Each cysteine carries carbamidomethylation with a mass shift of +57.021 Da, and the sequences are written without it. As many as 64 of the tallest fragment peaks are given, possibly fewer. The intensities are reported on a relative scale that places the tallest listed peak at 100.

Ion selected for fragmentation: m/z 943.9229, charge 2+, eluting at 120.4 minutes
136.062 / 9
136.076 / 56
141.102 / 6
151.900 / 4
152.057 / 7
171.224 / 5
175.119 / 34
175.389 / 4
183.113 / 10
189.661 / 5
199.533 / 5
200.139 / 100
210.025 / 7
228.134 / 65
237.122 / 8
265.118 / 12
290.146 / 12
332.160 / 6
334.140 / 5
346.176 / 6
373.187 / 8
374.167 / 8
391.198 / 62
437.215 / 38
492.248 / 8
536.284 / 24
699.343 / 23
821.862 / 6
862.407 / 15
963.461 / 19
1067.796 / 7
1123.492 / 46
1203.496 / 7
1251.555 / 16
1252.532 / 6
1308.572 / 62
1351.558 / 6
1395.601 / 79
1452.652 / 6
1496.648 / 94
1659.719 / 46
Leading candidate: NLYTSGQCTYYVFDR
Conf.: 99%
Elemental formula: C84H119N21O27S
Theoretical neutral mass: 1885.8305 Da
Explained intensity: 88%
Bond coverage: 13 of 14
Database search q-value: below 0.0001
Observed mass: 1885.831 Da
Peak identities: y1 (175.119) | y2 (290.146) | y3 (437.215) | y4 (536.284) | y5 (699.343) | y6 (862.407) | y7 (963.461) | y8 (1123.492) | y9 (1251.555) | y10 (1308.572) | y11 (1395.601) | y12 (1496.648) | y13 (1659.719) | b2 (228.134) | b3 (391.198) | b4 (492.248) | b11 (1351.558) | b3-H2O (373.187) | b3-NH3 (374.167) | a2 (200.139) | int. YT-CO (237.122) | int. YT (265.118) | Y immonium (136.076)

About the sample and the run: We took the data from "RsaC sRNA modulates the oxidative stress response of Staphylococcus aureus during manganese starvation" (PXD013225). This sample is of Staphylococcus aureus origin. Recorded for this sample: material: cytoplasmic proteins; method: label-free nanoLC-MS/MS. Protein cleavage by trypsin.